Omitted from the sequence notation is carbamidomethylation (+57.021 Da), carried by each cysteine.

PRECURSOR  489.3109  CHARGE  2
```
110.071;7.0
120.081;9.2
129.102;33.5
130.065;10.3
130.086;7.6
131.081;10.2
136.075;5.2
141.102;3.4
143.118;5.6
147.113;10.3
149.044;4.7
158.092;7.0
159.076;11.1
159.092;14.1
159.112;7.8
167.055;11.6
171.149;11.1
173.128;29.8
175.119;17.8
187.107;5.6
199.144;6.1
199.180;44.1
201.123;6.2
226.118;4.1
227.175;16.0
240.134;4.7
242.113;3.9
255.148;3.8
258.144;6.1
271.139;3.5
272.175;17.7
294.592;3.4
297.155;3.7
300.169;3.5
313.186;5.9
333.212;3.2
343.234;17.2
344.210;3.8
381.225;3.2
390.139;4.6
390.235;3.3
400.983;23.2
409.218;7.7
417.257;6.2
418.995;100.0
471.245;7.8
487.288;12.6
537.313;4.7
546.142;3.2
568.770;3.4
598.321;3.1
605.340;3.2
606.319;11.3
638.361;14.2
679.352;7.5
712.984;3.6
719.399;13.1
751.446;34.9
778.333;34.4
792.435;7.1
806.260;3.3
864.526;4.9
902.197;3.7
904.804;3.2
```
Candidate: IILTGHPVK
ID confidence: 99%
PTMs: none
Molecular formula: C46H80N12O11
Calculated mass: 976.6070 Da
Intensity explained: 29%
Backbone bonds with an ion: 6 of 8
Organism: Phaffia rhodozyma
Order taken from the database: G5-H6, P7-V8
Assigned peaks:
mz,ion
110.07,immonium H
129.10,y_1-18
130.09,y_1-17
147.11,y_1
199.18,a_2
227.18,b_2
343.23,y_3
409.22,internal LTGH
537.31,y_5
638.36,y_6
751.45,y_7
864.53,y_8

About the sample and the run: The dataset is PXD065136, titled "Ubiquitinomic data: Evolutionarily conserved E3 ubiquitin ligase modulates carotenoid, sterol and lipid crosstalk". Biological source: Phaffia rhodozyma. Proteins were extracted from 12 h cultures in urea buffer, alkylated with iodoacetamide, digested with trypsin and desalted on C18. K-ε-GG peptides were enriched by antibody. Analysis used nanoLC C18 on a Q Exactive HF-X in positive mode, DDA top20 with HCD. The sample: strain: CBS 6938; material: cells; time: 12 h culture; extract: K-ε-GG ubiquitin remnant peptide enrichment. Cleaved with trypsin. Spectra were acquired by HCD fragmentation; the instrument was Q Exactive HF-X.